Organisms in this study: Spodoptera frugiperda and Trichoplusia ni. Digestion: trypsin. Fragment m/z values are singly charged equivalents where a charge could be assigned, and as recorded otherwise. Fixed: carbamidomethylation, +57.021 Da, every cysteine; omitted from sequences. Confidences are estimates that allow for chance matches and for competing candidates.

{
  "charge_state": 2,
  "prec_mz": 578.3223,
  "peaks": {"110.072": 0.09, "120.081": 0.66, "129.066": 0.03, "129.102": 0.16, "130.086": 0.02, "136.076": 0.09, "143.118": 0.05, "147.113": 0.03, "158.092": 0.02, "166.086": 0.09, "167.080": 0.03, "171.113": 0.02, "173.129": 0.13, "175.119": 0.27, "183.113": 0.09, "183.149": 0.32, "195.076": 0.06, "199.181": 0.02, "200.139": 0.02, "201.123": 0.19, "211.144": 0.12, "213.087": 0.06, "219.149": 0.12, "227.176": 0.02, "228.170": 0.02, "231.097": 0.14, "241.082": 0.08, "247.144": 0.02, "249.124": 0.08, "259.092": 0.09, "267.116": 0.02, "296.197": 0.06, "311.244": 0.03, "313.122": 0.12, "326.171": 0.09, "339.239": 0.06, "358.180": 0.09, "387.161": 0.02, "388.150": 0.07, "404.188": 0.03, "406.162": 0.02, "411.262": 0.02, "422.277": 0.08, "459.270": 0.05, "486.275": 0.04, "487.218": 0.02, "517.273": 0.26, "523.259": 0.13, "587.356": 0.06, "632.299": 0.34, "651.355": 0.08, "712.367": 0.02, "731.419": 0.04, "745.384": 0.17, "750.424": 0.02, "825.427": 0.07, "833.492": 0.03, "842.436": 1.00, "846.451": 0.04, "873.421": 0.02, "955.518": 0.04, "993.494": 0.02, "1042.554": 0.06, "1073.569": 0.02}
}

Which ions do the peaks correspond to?
175.119,y1 +R
404.188,y3 +ND
517.273,y4 +L
632.299,y5 +D
745.384,y6 +I
842.436,y7 +P
955.518,y8 +I
1042.554,y9 +S
201.123,b2 +IS
411.262,b4 +IP
158.092,y1-17
387.161,y3-17
183.113,b2-18
296.197,b3-18
173.129,a2
183.149,int IP-28
211.144,int IP
326.171,int PID

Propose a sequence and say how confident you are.
ISIPIDLNDR [99%]

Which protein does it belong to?
T-complex protein 1 subunit gamma (LOC118274007, A0A2H1VVJ7, Spodoptera frugiperda), residues 141 to 150.